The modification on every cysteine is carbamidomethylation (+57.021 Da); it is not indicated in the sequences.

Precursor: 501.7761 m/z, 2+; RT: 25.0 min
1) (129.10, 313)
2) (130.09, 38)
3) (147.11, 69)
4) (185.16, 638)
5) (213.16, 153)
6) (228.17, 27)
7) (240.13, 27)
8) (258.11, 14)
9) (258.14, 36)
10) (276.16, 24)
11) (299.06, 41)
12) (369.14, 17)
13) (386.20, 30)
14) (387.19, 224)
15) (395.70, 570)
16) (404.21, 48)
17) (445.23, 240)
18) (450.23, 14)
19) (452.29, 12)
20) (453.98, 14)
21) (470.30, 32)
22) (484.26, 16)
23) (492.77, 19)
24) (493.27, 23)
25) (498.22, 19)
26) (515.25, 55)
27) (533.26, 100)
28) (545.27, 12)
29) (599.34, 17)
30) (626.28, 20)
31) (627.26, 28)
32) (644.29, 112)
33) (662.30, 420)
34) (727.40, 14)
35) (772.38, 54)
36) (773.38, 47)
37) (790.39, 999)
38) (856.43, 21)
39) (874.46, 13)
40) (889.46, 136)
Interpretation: LVKEEQEK [almost certain]
Mods: none | Theoretical neutral mass: 1001.5393 Da | Precursor error: -1.7 ppm | Matched intensity: 94% | Species: Homo sapiens | Observed mass: 1001.538 Da | Order not fixed by the main ion series: none
Interpreted peaks:
m/z 129.10: y1-H2O
m/z 130.09: y1-NH3
m/z 147.11: y1
m/z 185.16: a2
m/z 213.16: b2
m/z 228.17: internal VK
m/z 258.11: internal EQ
m/z 258.14: y2-H2O
m/z 276.16: y2
m/z 386.20: y3-H2O
m/z 387.19: y3-NH3
m/z 395.70: y6++
m/z 404.21: y3
m/z 445.23: y7++
m/z 452.29: b4-H2O
m/z 470.30: b4
m/z 492.77: prec-H2O++
m/z 493.27: prec-NH3++
m/z 515.25: y4-H2O
m/z 533.26: y4
m/z 599.34: b5
m/z 644.29: y5-H2O
m/z 662.30: y5
m/z 727.40: b6
m/z 772.38: y6-H2O
m/z 790.39: y6
m/z 856.43: b7
m/z 889.46: y7

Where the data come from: Species of origin: Homo sapiens. Peptides were fragmented with HCD.